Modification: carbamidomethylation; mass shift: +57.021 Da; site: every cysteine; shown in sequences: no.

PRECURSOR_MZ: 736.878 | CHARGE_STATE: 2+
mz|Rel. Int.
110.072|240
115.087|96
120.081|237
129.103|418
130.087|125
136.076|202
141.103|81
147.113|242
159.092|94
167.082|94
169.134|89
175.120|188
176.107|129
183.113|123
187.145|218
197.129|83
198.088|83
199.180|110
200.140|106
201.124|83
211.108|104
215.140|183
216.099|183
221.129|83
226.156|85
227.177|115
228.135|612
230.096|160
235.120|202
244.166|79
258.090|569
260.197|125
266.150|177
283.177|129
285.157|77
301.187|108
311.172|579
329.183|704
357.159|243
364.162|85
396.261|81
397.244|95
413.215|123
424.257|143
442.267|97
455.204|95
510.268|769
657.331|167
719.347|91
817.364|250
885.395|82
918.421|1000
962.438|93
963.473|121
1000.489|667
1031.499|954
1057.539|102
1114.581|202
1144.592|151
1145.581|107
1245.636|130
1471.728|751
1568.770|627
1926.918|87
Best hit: INTILTCFPHEK (prob. 0.99)
Modified residues: only the fixed ones | Molecular formula: C66H105N17O19S | Explained intensity: 58% | Bond coverage: 9 of 11 | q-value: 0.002 | Organism: Sordaria macrospora
Peak identities:
918.421  y_7
1031.499  y_8
510.268  y_4
329.183  b_3
228.135  b_2
311.172  b_3-H2O
129.103  y_1-H2O
817.364  y_6
147.113  y_1
110.072  imm(H)
120.081  imm(F)
187.145  int. TI-CO
235.120  int. PH
216.099  int. NT
215.140  int. TI
657.331  y_5
1144.592  y_9
424.257  b_4-H2O
1245.636  y_10
130.087  y_1-NH3
413.215  y_3
227.177  int. IL
199.180  int. IL-CO
301.187  a_3
200.140  a_2
211.108  b_2-NH3
442.267  b_4
364.162  int. PHE
198.088  int. NT-H2O
197.129  int. TI-H2O

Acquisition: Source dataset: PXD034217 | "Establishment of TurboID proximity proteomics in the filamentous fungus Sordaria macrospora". This one is from Sordaria macrospora. Conditions of this sample: material: mycelium; medium: Sordaria Westergaard's medium with 50 nM biotin and 40 mg/L arginine; time: 4 days growth; treatment: biotin boost 10 µM, 30 min; extract: biotin affinity purification (Strep-Tactin). The sample was digested using trypsin. Note that the instrument was Q Exactive HF. The software merged each recognised isotope cluster into one peak at charge 1.